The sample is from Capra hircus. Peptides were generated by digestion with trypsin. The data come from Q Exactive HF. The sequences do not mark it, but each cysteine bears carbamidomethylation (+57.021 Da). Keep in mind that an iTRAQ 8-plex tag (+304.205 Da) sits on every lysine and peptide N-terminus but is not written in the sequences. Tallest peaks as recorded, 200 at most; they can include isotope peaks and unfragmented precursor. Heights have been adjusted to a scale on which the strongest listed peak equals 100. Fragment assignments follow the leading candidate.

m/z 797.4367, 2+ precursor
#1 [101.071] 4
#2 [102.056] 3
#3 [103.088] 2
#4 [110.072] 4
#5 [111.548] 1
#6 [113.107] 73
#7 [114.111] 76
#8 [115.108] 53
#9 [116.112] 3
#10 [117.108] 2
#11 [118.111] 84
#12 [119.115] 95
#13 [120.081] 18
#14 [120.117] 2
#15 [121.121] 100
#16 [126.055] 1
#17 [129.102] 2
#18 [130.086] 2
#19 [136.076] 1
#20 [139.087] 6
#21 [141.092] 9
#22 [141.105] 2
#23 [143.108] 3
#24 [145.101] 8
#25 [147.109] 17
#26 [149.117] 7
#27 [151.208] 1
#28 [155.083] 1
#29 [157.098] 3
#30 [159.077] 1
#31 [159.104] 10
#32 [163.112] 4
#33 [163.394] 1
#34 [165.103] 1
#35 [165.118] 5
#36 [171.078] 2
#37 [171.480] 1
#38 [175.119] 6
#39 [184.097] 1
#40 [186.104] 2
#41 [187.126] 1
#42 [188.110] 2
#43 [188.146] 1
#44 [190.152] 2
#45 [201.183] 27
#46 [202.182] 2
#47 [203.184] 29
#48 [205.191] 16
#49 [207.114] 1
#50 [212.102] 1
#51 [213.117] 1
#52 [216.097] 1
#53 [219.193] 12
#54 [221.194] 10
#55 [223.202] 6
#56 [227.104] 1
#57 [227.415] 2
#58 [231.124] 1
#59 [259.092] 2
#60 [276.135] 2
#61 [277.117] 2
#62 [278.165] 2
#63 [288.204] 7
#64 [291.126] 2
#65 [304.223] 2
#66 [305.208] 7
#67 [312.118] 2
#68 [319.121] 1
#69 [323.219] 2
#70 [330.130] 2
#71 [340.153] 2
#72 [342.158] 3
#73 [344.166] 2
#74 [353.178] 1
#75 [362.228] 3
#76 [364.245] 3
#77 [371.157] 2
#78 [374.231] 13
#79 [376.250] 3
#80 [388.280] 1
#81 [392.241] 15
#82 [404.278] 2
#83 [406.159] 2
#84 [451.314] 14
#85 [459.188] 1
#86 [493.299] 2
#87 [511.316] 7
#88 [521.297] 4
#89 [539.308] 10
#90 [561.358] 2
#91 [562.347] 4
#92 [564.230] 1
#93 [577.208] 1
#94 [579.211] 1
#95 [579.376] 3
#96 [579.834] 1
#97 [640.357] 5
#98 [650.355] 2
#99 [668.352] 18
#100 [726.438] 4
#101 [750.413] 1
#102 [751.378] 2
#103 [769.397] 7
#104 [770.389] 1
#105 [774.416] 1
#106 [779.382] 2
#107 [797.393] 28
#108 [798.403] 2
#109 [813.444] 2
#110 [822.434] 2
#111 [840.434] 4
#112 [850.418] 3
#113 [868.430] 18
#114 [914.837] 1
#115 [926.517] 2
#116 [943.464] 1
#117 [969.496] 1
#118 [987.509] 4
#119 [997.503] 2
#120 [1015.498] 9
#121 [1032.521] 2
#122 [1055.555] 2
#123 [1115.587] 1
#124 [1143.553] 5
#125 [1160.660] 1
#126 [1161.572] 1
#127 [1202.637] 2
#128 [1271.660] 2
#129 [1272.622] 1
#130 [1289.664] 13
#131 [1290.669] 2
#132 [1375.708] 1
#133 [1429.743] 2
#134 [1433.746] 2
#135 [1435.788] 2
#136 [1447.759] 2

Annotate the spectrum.
101.071 Q immonium
102.056 E immonium
113.107 reporter
114.111 reporter
115.108 reporter
116.112 reporter
117.108 reporter
118.111 reporter
119.115 reporter
120.117 reporter
121.121 reporter
305.208 intact tag
364.245 a_1
392.241 b_1
406.159 FEE internal
451.314 y_1
511.316 a_2
521.297 b_2-H2O
539.308 b_2
561.358 y_2-H2O
562.347 y_2-NH3
579.376 y_2
640.357 a_3
668.352 b_3
726.438 y_3
779.382 b_4-H2O
840.434 a_5
850.418 b_5-H2O
868.430 b_5
926.517 y_5
1015.498 b_6
1055.555 y_6
1143.553 b_7
1202.637 y_7

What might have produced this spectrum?
SFEEAFQK
Assignment confidence: 0.98
Alternatives: none in contention

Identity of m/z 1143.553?
The ion b_7 gives the peak at m/z 1143.553; it corresponds to the first 7 residues (SFEEAFQ), charge 1+.